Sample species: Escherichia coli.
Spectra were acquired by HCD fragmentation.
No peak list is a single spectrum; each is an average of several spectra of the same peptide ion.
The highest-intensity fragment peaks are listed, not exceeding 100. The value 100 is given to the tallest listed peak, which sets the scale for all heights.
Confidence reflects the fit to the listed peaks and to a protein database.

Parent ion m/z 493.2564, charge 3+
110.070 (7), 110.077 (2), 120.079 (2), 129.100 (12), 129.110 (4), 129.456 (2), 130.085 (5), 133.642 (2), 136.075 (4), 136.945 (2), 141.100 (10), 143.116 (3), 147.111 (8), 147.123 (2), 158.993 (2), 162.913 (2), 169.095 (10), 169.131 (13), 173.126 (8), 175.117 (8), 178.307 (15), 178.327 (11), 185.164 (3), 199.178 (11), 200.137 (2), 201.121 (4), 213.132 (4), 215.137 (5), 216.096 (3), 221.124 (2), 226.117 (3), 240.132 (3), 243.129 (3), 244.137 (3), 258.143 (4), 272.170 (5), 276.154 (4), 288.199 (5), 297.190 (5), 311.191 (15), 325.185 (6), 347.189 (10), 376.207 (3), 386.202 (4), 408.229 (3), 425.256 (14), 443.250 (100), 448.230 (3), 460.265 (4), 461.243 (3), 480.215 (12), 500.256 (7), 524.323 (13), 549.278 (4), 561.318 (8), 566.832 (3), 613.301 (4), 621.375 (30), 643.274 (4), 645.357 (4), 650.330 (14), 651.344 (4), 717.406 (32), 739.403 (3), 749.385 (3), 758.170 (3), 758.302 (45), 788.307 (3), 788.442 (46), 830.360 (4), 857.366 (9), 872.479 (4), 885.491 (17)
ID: E(pyro)RPDYDVPVHLR, probability 0.99
Modified residues: cyclisation to pyroglutamate on E1
Chemical formula: C66H100N20O19
Calculated monoisotopic mass: 1476.7474 Da
Share of listed intensity explained: 27%
Stretches of unproven order: E1-D4
Interpreted peaks: immonium H = 110.070, immonium R = 129.110, immonium Y = 136.075, y1 = 175.117, y3++ = 213.132, y2 = 288.199, y5++ = 311.191, y3-NH3 = 408.229, y3 = 425.256, b4 = 480.215, y4 = 524.323, y5 = 621.375, b5 = 643.274, b6 = 758.302, b7 = 857.366